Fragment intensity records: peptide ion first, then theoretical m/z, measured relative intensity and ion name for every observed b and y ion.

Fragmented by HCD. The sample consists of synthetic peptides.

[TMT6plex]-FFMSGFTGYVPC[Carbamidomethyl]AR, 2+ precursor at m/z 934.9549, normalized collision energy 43
175.119 / 7500 (y1);
246.156 / 1300 (y2);
377.239 / 10000 (b1);
406.187 / 400 (y3);
503.239 / 5498 (y4);
524.307 / 5098 (b2);
602.308 / 1000 (y5);
655.348 / 2400 (b3);
742.380 / 1700 (b4);
822.393 / 900 (y7);
923.440 / 500 (y8);
946.469 / 2400 (b6);
1047.517 / 600 (b7);
1104.539 / 2000 (b8);
1127.530 / 600 (y10);
1214.562 / 700 (y11);
1267.602 / 500 (b9);
1345.603 / 500 (y12)

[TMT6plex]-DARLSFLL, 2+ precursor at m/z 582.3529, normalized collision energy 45
132.102 / 1758 (y1);
245.186 / 2197 (y2);
343.213 / 879 (b4 2+);
345.197 / 6484 (b1);
386.729 / 4834 (b5 2+);
410.258 / 439 (y7 2+);
416.234 / 2637 (b2);
460.264 / 2966 (b6 2+);
516.806 / 1318 (b7 2+);
572.335 / 549 (b3);
772.451 / 769 (b5);
819.509 / 10000 (y7);
919.520 / 879 (b6)

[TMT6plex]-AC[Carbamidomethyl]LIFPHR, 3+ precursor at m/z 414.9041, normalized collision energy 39
156.593 / 200 (y2 2+);
175.119 / 3799 (y1);
205.119 / 800 (y3 2+);
278.653 / 100 (y4 2+);
301.207 / 1899 (b1);
312.178 / 1400 (y2);
461.238 / 10000 (b2);
556.299 / 2500 (y4);
574.322 / 4700 (b3);
669.383 / 400 (y5);
687.406 / 800 (b4)

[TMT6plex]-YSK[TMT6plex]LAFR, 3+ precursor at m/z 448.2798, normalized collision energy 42
175.119 / 10000 (y1);
322.187 / 1100 (y2);
393.224 / 2900 (y3);
419.265 / 8999 (b3 2+);
432.287 / 200 (y5 2+);
475.803 / 6802 (y6 2+);
480.266 / 1000 (b2);
506.309 / 1300 (y4);
511.326 / 2600 (b5 2+);
837.523 / 200 (b3);
950.598 / 200 (y6)

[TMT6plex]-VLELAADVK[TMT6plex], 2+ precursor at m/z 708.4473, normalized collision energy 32
329.239 / 5601 (b1);
376.276 / 3101 (y1);
442.323 / 2900 (b2);
475.344 / 10000 (y2);
571.365 / 5298 (b3);
590.371 / 2000 (y3);
661.408 / 3000 (y4);
684.449 / 3799 (b4);
732.445 / 3999 (y5);
755.486 / 3401 (b5);
826.524 / 1600 (b6);
845.529 / 3501 (y6);
941.551 / 8301 (b7);
974.572 / 2700 (y7);
1040.619 / 1899 (b8);
1087.656 / 5000 (y8)

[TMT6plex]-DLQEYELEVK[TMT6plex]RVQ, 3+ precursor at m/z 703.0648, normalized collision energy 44
147.076 / 1200 (y1);
246.145 / 400 (y2);
345.197 / 10000 (b1);
402.246 / 900 (y3);
429.790 / 1000 (y5 2+);
458.281 / 3999 (b2);
494.311 / 100 (y6 2+);
550.853 / 1000 (y7 2+);
586.340 / 4500 (b3);
615.374 / 200 (y8 2+);
696.906 / 600 (y9 2+);
715.382 / 5898 (b4);
759.504 / 400 (y4);
761.427 / 200 (y10 2+);
825.457 / 200 (y11 2+);
853.474 / 200 (b10 2+);
858.572 / 600 (y5);
878.446 / 1500 (b5);
881.999 / 300 (y12 2+);
987.615 / 400 (y6);
1007.488 / 1899 (b6);
1100.699 / 400 (y7);
1120.572 / 500 (b7);
1229.741 / 300 (y8);
1249.615 / 600 (b8);
1348.683 / 200 (b9);
1392.805 / 300 (y9);
1521.847 / 300 (y10)

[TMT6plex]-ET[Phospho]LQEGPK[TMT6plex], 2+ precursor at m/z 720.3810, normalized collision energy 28
359.213 / 1899 (b1);
376.276 / 2000 (y1);
473.328 / 1899 (y2);
530.350 / 6499 (y3);
540.227 / 5000 (b2);
659.393 / 3501 (y4);
781.369 / 2300 (b4);
787.451 / 4199 (y5);
900.535 / 10000 (y6);
910.412 / 4399 (b5);
967.434 / 1000 (b6)

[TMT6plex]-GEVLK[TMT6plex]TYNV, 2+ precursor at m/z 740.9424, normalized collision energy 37
118.086 / 100 (y1);
232.129 / 1100 (y2);
287.192 / 2700 (b1);
395.193 / 200 (y3);
416.234 / 10000 (b2);
493.326 / 7900 (b5 2+);
496.240 / 200 (y4);
515.303 / 7700 (b3);
543.850 / 7300 (b6 2+);
625.381 / 6099 (b7 2+);
628.387 / 6099 (b4);
682.403 / 9399 (b8 2+);
853.498 / 2600 (y5);
966.582 / 2200 (y6);
985.645 / 500 (b5);
1065.651 / 1400 (y7);
1086.692 / 300 (b6);
1194.693 / 600 (y8);
1249.756 / 100 (b7)

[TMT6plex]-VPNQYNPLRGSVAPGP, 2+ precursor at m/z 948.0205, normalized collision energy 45
116.071 / 3301 (y1);
173.092 / 6499 (y2);
270.145 / 5601 (y3);
329.239 / 10000 (b1);
341.182 / 900 (y4);
540.334 / 1100 (b3);
668.393 / 1700 (b4);
740.405 / 400 (y8);
831.456 / 900 (b5);
853.489 / 700 (y9);
945.499 / 1600 (b6);
950.542 / 1300 (y10);
1064.585 / 700 (y11);
1155.636 / 200 (b8);
1227.648 / 600 (y12);
1355.707 / 300 (y13);
1469.750 / 700 (y14);
1566.802 / 1300 (y15)